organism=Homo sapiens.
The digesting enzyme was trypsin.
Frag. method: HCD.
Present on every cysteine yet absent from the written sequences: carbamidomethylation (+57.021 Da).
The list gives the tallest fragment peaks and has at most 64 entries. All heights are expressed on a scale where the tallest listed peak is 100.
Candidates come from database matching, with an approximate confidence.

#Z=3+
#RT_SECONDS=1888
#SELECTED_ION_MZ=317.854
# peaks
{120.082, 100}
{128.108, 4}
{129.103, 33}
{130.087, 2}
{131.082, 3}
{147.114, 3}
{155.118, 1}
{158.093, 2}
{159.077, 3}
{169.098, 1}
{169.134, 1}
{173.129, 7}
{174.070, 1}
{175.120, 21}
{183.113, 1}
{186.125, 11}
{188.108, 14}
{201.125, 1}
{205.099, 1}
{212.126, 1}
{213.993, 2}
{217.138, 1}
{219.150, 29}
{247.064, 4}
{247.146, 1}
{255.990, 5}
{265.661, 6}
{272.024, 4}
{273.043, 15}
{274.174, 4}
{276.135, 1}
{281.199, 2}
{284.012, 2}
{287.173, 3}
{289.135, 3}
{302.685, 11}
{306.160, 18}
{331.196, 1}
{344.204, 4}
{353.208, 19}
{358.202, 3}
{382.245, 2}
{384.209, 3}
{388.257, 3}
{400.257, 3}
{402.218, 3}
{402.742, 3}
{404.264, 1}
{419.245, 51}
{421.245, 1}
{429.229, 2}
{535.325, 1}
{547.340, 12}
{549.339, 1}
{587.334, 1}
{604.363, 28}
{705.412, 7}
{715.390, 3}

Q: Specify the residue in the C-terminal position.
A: Arginine, i.e. R.

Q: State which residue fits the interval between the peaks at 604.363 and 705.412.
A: The residue mass of threonine (T) is 101.048, which matches the gap of 101.049.

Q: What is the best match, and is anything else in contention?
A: FVTGKLMR
Probability: 0.99

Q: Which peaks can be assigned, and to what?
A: imm(F) 120.082, int(TG-28) 131.082, y1-17 158.093, int(TG) 159.077, int(VT-28) 173.129, y1 175.120, int(VT-18) 183.113, int(GK) 186.125, int(VT) 201.125, a2 219.150, b2 247.146, y4-17^2 265.661, y4^2 274.174, int(TGK) 287.173, y2-17 289.135, y5^2 302.685, y2 306.160, y6-18^2 344.204, y6^2 353.208, int(TGKL) 400.257, y3-17 402.218, y7^2 402.742, y3 419.245, y4 547.340, y5-17 587.334, y5 604.363, y6 705.412

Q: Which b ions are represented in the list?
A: b2.

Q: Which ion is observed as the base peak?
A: Peak at m/z 120.082, assigned imm(F): the immonium ion of phenylalanine.